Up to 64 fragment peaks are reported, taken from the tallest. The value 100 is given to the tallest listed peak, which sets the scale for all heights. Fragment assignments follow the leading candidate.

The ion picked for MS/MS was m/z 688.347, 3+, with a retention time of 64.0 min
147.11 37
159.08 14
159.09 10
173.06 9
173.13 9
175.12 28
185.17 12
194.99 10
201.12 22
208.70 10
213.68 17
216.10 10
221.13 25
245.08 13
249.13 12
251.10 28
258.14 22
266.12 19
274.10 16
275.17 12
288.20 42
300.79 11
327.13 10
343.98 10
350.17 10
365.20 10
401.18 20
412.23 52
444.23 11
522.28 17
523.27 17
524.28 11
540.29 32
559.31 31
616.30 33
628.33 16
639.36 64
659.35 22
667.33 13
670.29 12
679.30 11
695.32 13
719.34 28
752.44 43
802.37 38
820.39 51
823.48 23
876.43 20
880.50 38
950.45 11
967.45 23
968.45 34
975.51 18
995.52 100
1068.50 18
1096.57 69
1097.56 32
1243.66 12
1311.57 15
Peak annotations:
147.11	y1+
275.17	y2+
412.23	y3+
540.29	y4+
639.36	y5+
752.44	y6+
823.48	y7+
880.50	y8+
995.52	y9+
1096.57	y10+
1243.66	y11+
559.31	b5+
719.34	b6+
820.39	b7+
967.45	b8+
1068.50	b9+
1311.57	b12+
258.14	y2-NH3+
522.28	y4-H2O+
523.27	y4-NH3+
802.37	b7-H2O+
950.45	b17-NH3++
173.06	int DG
173.13	int TV-CO
201.12	int TV
221.13	int TF-CO
249.13	int TF
266.12	int QH
274.10	int TDG
350.17	int TFT
365.20	int VQH
Top hit: KTETVC[+57.0215]TFTDGALVQHQK (0.99)
Calculated mass: 2062.0153 Da; Bond coverage: 13 of 17; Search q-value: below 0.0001; Measured neutral mass: 2062.019 Da

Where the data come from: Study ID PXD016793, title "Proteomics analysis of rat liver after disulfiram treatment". Source species: Rattus norvegicus. Liver homogenized in sodium deoxycholate buffer, reduced/alkylated (TCEP, chloroacetamide), trypsin digested, SDB-RPS StageTip cleanup; nanoLC C18 120 min gradient, Q Exactive HF-X DDA top20 HCD positive mode; MaxQuant LFQ. enzyme=trypsin. MS2 fragmentation method: HCD.